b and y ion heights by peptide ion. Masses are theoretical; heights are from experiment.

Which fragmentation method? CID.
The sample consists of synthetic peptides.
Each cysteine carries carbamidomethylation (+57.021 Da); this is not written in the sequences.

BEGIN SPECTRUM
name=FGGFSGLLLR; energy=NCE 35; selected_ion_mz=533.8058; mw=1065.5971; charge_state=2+
175.1190[50] "y1"
205.0972[130] "b2"
262.1186[163] "b3"
286.2000[8] "y5++"
288.2030[154] "y2"
329.7159[4] "y6++"
401.2871[248] "y3"
403.2502[14] "y7++"
409.1870[192] "b4"
431.7609[20] "y8++"
460.2716[20] "y9++"
496.2191[119] "b5"
514.3712[94] "y4"
553.2405[22] "b6"
571.3926[514] "y5"
658.4246[999] "y6"
666.3246[88] "b7"
779.4086[93] "b8"
805.4930[152] "y7"
862.5145[389] "y8"
892.4927[89] "b9"
919.5359[183] "y9"
END SPECTRUM

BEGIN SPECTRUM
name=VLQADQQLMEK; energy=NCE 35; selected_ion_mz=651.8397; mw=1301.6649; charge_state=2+
213.1598[84] "b2"
276.1554[125] "y2"
324.6729[6] "y5++"
341.2183[232] "b3"
407.1959[330] "y3"
412.2554[94] "b4"
446.2157[32] "y7++"
481.7342[9] "y8++"
520.2800[245] "y4"
527.2824[132] "b5"
545.7635[999] "y9++"
602.3055[251] "y10++"
655.3409[5] "b6"
776.3971[151] "y6"
783.3995[112] "b7"
891.4241[276] "y7"
896.4836[200] "b8"
962.4612[640] "y8"
1027.5240[207] "b9"
1090.5198[296] "y9"
1156.5667[135] "b10"
END SPECTRUM

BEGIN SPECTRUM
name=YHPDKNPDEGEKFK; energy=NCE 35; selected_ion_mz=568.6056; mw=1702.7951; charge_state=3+
199.5948[1] "b3++"
257.1082[6] "b4++"
276.1630[3] "y4++"
294.1812[7] "y2"
301.1295[403] "b2"
369.1951[5] "y6++"
378.1772[1] "b6++"
398.1823[1] "b3"
422.2762[8] "y3"
426.7036[1] "b7++"
426.7085[1] "y7++"
475.2349[20] "y8++"
484.2170[19] "b8++"
513.2092[5] "b4"
532.2563[6] "y9++"
548.7383[8] "b9++"
551.3188[4] "y4"
577.2491[1] "b10++"
596.3038[64] "y10++"
608.3402[17] "y5"
641.7704[10] "b11++"
653.8173[11] "y11++"
702.3437[999] "y12++"
705.8179[11] "b12++"
737.3828[38] "y6"
755.3471[5] "b6"
770.8732[7] "y13++"
779.3521[16] "b13++"
852.3999[4] "b7"
852.4098[4] "y7"
949.4625[32] "y8"
967.4268[5] "b8"
1063.5055[15] "y9"
1096.4694[1] "b9"
1191.6005[2] "y10"
1282.5334[1] "b11"
1306.6273[1] "y11"
END SPECTRUM

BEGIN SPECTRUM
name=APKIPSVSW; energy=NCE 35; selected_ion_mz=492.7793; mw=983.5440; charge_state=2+
205.0972[438] "y1"
205.6417[438] "b4++"
254.1681[1] "b5++"
292.1292[797] "y2"
297.1921[102] "b3"
297.6841[102] "b6++"
347.2183[10] "b7++"
391.1976[158] "y3"
408.7343[3] "y7++"
410.2762[559] "b4"
457.2607[554] "y8++"
478.2296[23] "y4"
507.3289[62] "b5"
575.2824[641] "y5"
594.3610[59] "b6"
688.3665[122] "y6"
693.4294[999] "b7"
780.4614[897] "b8"
816.4614[164] "y7"
913.5142[24] "y8"
END SPECTRUM

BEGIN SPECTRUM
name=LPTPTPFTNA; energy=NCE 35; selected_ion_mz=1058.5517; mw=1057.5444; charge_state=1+
305.1456[10] "y3"
312.1918[9] "b3"
409.2445[5] "b4"
452.2140[13] "y4"
510.2922[140] "b5"
549.2667[863] "y5"
607.3450[6] "b6"
650.3144[54] "y6"
747.3672[999] "y7"
754.4134[129] "b7"
848.4149[276] "y8"
855.4611[89] "b8"
945.4677[170] "y9"
969.5040[237] "b9"
END SPECTRUM

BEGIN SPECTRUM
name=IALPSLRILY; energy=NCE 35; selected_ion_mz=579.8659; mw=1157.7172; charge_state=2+
182.0812[29] "y1"
185.1284[117] "b2"
295.1652[51] "y2"
298.2125[189] "b3"
376.2449[8] "b7++"
395.2653[6] "b4"
408.2493[7] "y3"
431.2633[516] "y7++"
432.7869[120] "b8++"
482.2973[8] "b5"
487.8053[639] "y8++"
489.3289[283] "b9++"
523.3239[7] "y9++"
564.3504[35] "y4"
595.3813[16] "b6"
677.4344[19] "y5"
751.4825[26] "b7"
764.4665[40] "y6"
861.5193[999] "y7"
864.5665[137] "b8"
974.6033[88] "y8"
977.6506[107] "b9"
1045.6405[14] "y9"
END SPECTRUM